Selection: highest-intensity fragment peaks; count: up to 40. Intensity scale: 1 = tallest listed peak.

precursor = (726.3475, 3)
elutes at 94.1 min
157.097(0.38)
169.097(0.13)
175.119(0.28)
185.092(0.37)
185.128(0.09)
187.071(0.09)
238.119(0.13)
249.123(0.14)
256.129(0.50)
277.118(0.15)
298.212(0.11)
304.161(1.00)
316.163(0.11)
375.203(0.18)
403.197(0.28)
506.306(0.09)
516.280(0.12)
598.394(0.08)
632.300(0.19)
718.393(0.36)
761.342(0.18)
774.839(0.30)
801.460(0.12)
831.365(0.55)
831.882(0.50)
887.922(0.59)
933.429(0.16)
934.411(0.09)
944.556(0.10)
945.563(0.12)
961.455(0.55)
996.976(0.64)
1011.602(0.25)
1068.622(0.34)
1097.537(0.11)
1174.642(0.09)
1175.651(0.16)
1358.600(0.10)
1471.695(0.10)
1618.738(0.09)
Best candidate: unassigned

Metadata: Taxon: Paracoccus denitrificans SD1. Conditions of this sample: material: cells. Enzyme used for proteolysis: trypsin. MS2 spectra: HCD, acquired on Orbitrap Exploris 480.